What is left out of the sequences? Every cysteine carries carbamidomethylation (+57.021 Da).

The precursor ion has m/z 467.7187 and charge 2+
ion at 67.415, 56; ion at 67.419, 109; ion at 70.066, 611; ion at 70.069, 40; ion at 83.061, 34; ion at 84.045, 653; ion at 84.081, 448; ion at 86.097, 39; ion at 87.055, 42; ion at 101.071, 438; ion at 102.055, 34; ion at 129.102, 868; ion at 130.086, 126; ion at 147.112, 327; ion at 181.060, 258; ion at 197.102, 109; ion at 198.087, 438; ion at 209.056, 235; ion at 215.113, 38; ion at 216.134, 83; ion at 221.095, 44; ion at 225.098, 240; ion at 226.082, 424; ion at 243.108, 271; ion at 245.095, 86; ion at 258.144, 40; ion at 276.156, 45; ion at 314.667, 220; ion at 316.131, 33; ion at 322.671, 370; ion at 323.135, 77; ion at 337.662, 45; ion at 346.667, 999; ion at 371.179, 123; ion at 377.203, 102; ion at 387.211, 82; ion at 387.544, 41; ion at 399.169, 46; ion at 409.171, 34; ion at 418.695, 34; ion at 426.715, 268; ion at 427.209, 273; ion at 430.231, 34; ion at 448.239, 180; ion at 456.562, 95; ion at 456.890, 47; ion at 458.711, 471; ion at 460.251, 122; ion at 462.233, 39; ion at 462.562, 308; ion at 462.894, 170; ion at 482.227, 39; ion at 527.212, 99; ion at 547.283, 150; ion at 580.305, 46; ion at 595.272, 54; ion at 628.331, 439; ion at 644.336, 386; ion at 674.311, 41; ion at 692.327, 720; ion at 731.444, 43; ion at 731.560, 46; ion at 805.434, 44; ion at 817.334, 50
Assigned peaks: 147.112 [y1 +K], 276.156 [y2 +E], 377.203 [y3 +T], 448.239 [y4 +A], 595.272 [y5 +M[Oxidation]], 692.327 [y6 +P], 346.667 [y6^2], 243.108 [b2 +QN], 129.102 [y1-H2O], 130.086 [y1-NH3], 258.144 [y2-H2O], 430.231 [y4-H2O], 628.331 [y6-CH4SO], 674.311 [y6-H2O], 314.667 [y6-CH4SO^2], 337.662 [y6-H2O^2], 225.098 [b2-H2O], 226.082 [b2-NH3], 323.135 [b3-NH3], 101.071 [a1], 215.113 [a2], 458.711 [prec-H2O^2], 245.095 [internal-PM[Oxidation]], 316.131 [internal-PM[Oxidation]A], 70.066 [Imm-P], 84.045 [Imm-E-H2O], 84.081 [Imm-K-NH3], 87.055 [Imm-N], 102.055 [Imm-E]
Sequence: QNPM[Oxidation]ATEK (firm)
Modifications: oxidation on M4
Chemical formula: C37H63N11O15S
Calculated monoisotopic mass: 933.4226 Da
Intensity explained: 65%
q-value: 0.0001
Source protein: Sister chromatid cohesion protein PDS5 homolog A (PDS5A, Q29RF7)
Location: 985-992
Organism: Homo sapiens
Measured neutral mass: 933.423 Da
Order not shown by the fragments: Q1-N2

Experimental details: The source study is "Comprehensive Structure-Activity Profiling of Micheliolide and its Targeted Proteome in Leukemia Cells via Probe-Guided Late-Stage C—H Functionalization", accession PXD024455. Biological source: Homo sapiens. The sample: strain: M9-ENL1; material: cell lysate; extract: neutravidin pull-down with biotinylated micheliolide probe. The protein sample was treated with trypsin for digestion. Run on Q Exactive Plus, fragmented with HCD.